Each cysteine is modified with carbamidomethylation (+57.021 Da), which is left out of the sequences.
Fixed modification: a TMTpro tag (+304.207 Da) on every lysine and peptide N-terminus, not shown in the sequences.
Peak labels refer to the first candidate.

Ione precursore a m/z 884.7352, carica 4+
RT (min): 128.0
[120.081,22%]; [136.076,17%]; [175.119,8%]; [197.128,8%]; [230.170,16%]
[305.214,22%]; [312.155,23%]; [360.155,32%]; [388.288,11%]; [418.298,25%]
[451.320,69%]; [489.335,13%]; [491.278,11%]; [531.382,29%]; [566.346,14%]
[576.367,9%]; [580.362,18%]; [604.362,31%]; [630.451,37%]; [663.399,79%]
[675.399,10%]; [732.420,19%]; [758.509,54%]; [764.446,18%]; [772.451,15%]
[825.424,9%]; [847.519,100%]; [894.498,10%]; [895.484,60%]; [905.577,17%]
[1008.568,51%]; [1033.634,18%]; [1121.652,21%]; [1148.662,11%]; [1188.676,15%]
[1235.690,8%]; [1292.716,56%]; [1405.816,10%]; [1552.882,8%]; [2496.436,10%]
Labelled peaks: 451.320 (y1+ +K), 566.346 (y2+ +D), 663.399 (y3+ +P), 764.446 (y4+ +T), 1188.676 (y8+), 418.298 (b1+ +L), 531.382 (b2+ +L), 630.451 (b3+ +V), 758.509 (b4+ +Q), 905.577 (b5+ +F), 1033.634 (b6+ +Q), 1148.662 (b7+ +D), 197.128 (int. VP), 312.155 (int. DVP), 360.155 (int. PFD), 120.081 (F immonium), 305.214 (intact tag)
Assignment: LLVQFQDEGGQLLGSPFDVPVDITPDK [probable]
Mods: only the fixed ones
Elemental formula: C149[13C]14H257N33[15N]4O49
Calculated mass: 3534.9107 Da
Error: +0.3 ppm
Intensity explained: 48%
Cleavages seen: 12 of 26
Species: Mus musculus
Neutral mass: 3534.912 Da
Stretches of unproven order: E8-V19, P20-I23

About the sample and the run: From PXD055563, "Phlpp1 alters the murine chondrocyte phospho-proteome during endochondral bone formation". Species of origin: Mus musculus. Recorded for this sample: material: chondrocytes; extract: total protein (unenriched); fraction: 08. The proteins were cleaved with trypsin. Measured on Orbitrap Fusion Lumos.